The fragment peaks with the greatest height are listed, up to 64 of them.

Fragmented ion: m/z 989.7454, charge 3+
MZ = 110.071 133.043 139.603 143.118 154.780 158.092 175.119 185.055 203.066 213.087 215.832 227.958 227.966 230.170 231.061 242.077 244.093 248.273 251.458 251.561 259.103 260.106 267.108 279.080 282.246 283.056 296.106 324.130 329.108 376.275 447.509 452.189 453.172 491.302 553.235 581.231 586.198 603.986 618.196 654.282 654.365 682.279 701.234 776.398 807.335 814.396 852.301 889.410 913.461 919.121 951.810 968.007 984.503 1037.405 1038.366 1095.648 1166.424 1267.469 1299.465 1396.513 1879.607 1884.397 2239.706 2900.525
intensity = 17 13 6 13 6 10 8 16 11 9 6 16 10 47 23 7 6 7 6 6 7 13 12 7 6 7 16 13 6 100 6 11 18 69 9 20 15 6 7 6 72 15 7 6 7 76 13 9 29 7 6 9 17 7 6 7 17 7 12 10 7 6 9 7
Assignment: DDSGNETGAGEHEPEEDDVAVC[Carbamidomethyl]YDK[TMT6plex]
Posterior probability: 90%
Chemical formula: C117[13C]4H180N31[15N]O53S
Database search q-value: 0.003
Fragment ions: H immonium (110.071), C(cam) immonium (133.043), a2 (203.066), tag ion (230.170), b2 (231.061), internal NE (244.093), internal SGN (259.103), internal VC[Carbamidomethyl] (260.106), internal EH (267.108), internal GEH (324.130), y1 (376.275), internal GEHE (453.172), y2 (491.302), internal PEEDD (586.198), b6 (618.196), y3 (654.365), b7-18 (701.234), y4 (814.396), y5 (913.461), y6 (984.503), b13 (1299.465), b14 (1396.513)

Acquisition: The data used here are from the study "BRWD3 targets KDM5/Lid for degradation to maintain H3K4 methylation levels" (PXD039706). The sample derives from Drosophila melanogaster. Sample conditions: material: embryos; time: 18-24 h after egg laying; extract: anti-HA immunoprecipitation; mixed conditions: BRWD3-HA IP and Oregon-R control IP, 3 replicates each. Protease used: trypsin. How were the spectra acquired? On Orbitrap Fusion, using HCD.